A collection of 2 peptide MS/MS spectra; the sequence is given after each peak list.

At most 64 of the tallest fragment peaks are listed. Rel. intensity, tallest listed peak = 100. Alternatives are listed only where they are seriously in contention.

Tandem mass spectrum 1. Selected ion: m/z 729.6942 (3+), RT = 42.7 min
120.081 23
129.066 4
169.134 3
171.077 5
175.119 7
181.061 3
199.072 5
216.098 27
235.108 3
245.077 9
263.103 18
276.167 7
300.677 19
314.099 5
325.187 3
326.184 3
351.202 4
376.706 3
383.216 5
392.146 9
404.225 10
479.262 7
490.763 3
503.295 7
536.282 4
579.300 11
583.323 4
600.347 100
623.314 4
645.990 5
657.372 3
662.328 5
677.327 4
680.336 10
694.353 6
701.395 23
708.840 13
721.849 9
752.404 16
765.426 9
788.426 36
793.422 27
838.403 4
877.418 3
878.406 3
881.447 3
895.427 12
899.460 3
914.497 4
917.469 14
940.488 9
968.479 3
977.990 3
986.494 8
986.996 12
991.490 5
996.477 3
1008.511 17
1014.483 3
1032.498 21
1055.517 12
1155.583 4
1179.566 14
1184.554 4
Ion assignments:
y(1): 175.119
y(2): 276.167
y(3): 404.225
y(4): 503.295
y(5): 600.347
y(5)++: 300.677
y(6): 701.395
y(6)++: 351.202
y(7): 788.426
y(8): 917.469
y(9): 1032.498
y(10): 1179.566
y(19)++: 986.494
b(2): 216.098
b(7): 694.353
b(9): 838.403
b(10): 895.427
b(11): 1008.511
b(12): 1155.583
y(5)-NH3: 583.323
y(8)-H2O: 899.460
y(9)-H2O: 1014.483
b(2)-NH3: 199.072
b(7)-NH3: 677.327
b(10)-H2O: 877.418
b(10)-NH3: 878.406
b(11)-NH3: 991.490
internal FD-CO: 235.108
internal DE: 245.077
internal FD: 263.103
internal PVQ: 325.187
internal FDE: 392.146
internal PPGGK(+42.01): 479.262
internal PPGGK(+42.01)G: 536.282
imm(F): 120.081
y(19)++ M+1: 986.996
Candidate sequences:
#1 TNPPGGK(+42.01)GSGIFDESTPVQTR (0.95)
Precursor mass error: +0.2 ppm
Share of listed intensity explained: 71%

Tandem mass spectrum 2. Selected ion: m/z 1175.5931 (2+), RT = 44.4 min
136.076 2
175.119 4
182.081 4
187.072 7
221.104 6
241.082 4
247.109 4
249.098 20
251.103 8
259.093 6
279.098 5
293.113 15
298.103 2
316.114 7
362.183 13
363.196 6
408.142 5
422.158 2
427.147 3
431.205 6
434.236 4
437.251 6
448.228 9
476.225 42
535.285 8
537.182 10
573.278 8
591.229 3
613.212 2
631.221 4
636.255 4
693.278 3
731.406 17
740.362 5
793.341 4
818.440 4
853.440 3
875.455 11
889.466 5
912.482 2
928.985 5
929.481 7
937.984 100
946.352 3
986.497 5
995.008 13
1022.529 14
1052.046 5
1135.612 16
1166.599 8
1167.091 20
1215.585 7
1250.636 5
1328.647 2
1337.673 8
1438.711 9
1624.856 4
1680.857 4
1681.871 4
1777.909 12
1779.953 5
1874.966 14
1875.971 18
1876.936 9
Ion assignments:
y(1): 175.119
y(3): 363.196
y(4): 434.236
y(5): 535.285
y(7): 731.406
y(8): 818.440
y(9): 875.455
y(10): 1022.529
y(11): 1135.612
y(12): 1250.636
y(13): 1337.673
y(14): 1438.711
y(17): 1680.857
y(18): 1777.909
y(18)++: 889.466
y(19): 1874.966
y(19)++: 937.984
y(20)++: 995.008
b(2): 249.098
b(3): 362.183
b(4): 476.225
b(5): 573.278
b(12): 1215.585
b(13): 1328.647
y(19)-H2O++: 928.985
y(19)-NH3++: 929.481
y(20)-NH3++: 986.497
a(2): 221.104
a(4): 448.228
precursor-H2O++: 1166.599
precursor-NH3++: 1167.091
internal PPGGK: 437.251
y(17) M+1: 1681.871
y(19) M+1: 1875.971
Candidate sequences:
#1 (-17.03)-QHLNPPGGKTSDIFGSPVTATSR (0.99)
Precursor mass error: +0.1 ppm
Share of listed intensity explained: 75%

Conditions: The sample under study is from Homo sapiens. Peptides were generated by digestion with trypsin. Fragmentation = HCD.